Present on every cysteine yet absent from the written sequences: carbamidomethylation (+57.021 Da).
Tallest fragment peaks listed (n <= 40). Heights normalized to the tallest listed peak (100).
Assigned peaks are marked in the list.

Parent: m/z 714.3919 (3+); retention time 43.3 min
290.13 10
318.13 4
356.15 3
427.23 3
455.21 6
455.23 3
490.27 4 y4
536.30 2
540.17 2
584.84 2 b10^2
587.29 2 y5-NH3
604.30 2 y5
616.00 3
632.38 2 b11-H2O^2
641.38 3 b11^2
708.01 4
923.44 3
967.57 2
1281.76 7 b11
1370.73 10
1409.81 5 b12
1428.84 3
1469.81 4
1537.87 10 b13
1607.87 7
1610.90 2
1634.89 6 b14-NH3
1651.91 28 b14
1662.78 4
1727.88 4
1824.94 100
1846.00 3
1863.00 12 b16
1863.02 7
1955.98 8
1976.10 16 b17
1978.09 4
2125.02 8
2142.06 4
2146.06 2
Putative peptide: VRLDKEVQSLIQQNPNLF
Conf.: fairly high, 90%
PTMs: none
Molecular formula: C95H157N27O29
Theoretical neutral mass: 2140.1641 Da
Mass error: -4.8 ppm
Matched intensity: 32%
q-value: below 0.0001
Protein's organism: Caulobacter vibrioides
Observed mass: 2140.154 Da

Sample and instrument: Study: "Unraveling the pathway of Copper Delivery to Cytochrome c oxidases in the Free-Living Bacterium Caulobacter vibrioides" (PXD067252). Sample origin: Caulobacter vibrioides NA1000. Sample conditions: strain: NA1000; material: whole cells. Protein digestion was performed with trypsin. Spectrometer: timsTOF Pro.